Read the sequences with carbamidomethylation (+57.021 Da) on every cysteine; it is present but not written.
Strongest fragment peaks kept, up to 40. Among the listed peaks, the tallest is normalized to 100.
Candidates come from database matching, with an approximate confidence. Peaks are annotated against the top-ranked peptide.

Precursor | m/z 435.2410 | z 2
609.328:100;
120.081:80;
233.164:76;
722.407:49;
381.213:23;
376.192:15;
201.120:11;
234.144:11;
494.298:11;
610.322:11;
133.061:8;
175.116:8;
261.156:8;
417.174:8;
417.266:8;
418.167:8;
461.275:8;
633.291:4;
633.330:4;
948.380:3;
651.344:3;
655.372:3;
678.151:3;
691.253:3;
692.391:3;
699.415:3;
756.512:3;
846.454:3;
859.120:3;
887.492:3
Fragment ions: 234.144 = y2 +SK, 381.213 = y3 +F, 494.298 = y4 +I, 609.328 = y5 +D, 722.407 = y6 +L, 261.156 = b2 +FL, 376.192 = b3 +D, 233.164 = a2, 120.081 = F immonium
Peptide: FLDIFSK
P(correct): 99%
PTMs: none | Formula: C43H64N8O11 | Error: -2.3 ppm | Explained intensity: 77% | Cleavages seen: 5 of 6 | Precursor neutral mass: 868.467 Da

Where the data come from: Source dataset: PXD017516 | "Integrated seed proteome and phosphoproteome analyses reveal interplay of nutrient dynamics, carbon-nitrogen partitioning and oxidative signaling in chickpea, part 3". Derived from Cicer arietinum. The peptides result from digestion with trypsin. Acquired on TripleTOF 6600.